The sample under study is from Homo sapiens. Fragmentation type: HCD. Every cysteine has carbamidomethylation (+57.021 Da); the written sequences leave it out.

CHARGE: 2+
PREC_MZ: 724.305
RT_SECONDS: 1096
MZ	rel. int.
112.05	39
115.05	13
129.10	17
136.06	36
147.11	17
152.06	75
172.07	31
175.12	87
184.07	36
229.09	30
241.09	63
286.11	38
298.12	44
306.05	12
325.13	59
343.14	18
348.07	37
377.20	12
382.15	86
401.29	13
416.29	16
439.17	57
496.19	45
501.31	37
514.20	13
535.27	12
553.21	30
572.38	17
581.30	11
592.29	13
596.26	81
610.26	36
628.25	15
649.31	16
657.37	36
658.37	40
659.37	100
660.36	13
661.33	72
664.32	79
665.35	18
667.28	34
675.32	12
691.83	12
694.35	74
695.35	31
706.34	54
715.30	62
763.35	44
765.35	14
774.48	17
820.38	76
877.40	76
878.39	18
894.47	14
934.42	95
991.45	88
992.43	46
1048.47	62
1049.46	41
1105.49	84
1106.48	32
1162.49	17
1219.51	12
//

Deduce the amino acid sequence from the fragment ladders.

Precursor at m/z 724.305 and 2+, hence neutral mass 1446.595 Da.

With water plus a proton (19.018) as the starting point, the y ladder from the C-terminus reads:
y1 175.12: +156.10 = R
y3 377.20: +202.08 = a gap that may be A + M, or T + T (this step gives no order)
y5 535.27: +158.07 = a gap that may be A + S, or G + T (this step gives no order)
y6 592.29: +57.02 = G
y7 649.31: +57.02 = G
y8 706.34: +57.03 = G
y9 763.35: +57.01 = G
y10 820.38: +57.03 = G
y11 877.40: +57.02 = G
y12 934.42: +57.02 = G
y13 991.45: +57.03 = G
y14 1048.47: +57.02 = G
y15 1105.49: +57.02 = G
y? 1219.51: +114.02 = an unresolved gap
MH+ minus the last y ion: 228.09 = a gap that may be D + L/I, or E + V, or M + P, or N + N (this step gives no order)

b series, reading in from the N-terminus, initial value a proton (1.007):
b? 115.05: +114.04 = perhaps N, or G + G
b? 172.07: +57.02 = G
b? 229.09: +57.02 = G
b? 286.11: +57.02 = G
b? 343.14: +57.03 = G
b? 514.20: +171.06 = a gap that may be G + N (this step gives no order)
b? 628.25: +114.05 = perhaps N, or G + G

Reading, N- to C-terminus: <gap 114.04>GGGGGGGGGGGGGG<gap 158.07><gap 202.08>R (unresolved stretches are given as masses).

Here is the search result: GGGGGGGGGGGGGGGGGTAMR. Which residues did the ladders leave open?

GG accounts for the 114.04 gap (calc. 114.043).
GT accounts for the 158.07 gap (calc. 158.069).
AM accounts for the 202.08 gap (calc. 202.078).
The peptide's calculated mass is 1446.602 Da.

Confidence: 99%
Interpreted peaks: 175.12 [y1]; 377.20 [y3]; 535.27 [y5]; 592.29 [y6]; 649.31 [y7]; 706.34 [y8]; 763.35 [y9]; 820.38 [y10]; 877.40 [y11]; 934.42 [y12]; 991.45 [y13]; 1048.47 [y14]; 1105.49 [y15]; 1162.49 [y16]; 1219.51 [y17]; 610.26 [y17++]; 667.28 [y19++]; 115.05 [b2]; 172.07 [b3]; 229.09 [b4]; 286.11 [b5]; 343.14 [b6]; 514.20 [b9]; 628.25 [b11]; 325.13 [b6-H2O]; 382.15 [b7-H2O]; 439.17 [b8-H2O]; 496.19 [b9-H2O]; 553.21 [b10-H2O]; 715.30 [prec-H2O++]